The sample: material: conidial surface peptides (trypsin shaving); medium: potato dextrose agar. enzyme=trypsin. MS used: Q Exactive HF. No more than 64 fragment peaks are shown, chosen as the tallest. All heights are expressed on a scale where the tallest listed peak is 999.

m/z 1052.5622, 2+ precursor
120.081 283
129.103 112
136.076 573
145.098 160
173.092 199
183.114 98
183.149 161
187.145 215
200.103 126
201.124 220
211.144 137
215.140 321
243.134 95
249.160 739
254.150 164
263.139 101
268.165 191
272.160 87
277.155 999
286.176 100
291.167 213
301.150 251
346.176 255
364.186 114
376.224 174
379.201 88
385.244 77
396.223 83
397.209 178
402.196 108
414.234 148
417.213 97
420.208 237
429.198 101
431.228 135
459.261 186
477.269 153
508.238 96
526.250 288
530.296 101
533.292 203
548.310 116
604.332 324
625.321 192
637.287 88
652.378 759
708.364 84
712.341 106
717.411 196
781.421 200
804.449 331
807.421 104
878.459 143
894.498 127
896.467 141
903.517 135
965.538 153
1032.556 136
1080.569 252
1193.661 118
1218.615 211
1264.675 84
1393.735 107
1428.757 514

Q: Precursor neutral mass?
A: Take the m/z, subtract 1.00728, multiply what remains by 2, and you get 2103.110 Da.

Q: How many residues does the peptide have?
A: The peptide has 20 residues.

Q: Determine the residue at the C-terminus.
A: K, that is, lysine.

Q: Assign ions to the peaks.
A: 291.167 = y3 | 420.208 = y4 | 533.292 = y5 | 604.332 = y6 | 717.411 = y7 | 804.449 = y8 | 903.517 = y9 | 1032.556 = y10 | 1218.615 = y12 | 1428.757 = y14 | 277.155 = b2 | 376.224 = b3 | 477.269 = b4 | 548.310 = b5 | 129.103 = y1-H2O | 402.196 = y4-H2O | 459.261 = b4-H2O | 530.296 = b5-H2O | 249.160 = a2 | 145.098 = internal-TA-CO | 173.092 = internal-TA | 183.114 = internal-VT-H2O | 183.149 = internal-PL-CO | 200.103 = internal-AQ | 201.124 = internal-VT | 211.144 = internal-PL | 215.140 = internal-IE-CO | 243.134 = internal-IE | 254.150 = internal-VTA-H2O | 263.139 = internal-YV | 268.165 = internal-PLG | 272.160 = internal-VTA | 301.150 = internal-TAQ | 346.176 = internal-YVT-H2O | 364.186 = internal-YVT | 385.244 = internal-SLAI | 396.223 = internal-QPLG | 397.209 = internal-PLGE | 429.198 = internal-LGEE | 526.250 = internal-PLGEE | 625.321 = internal-PLGEEV | 136.076 = imm. Y

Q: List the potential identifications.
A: {"LYVTAQPLGEEVSLAIESGK": 0.99}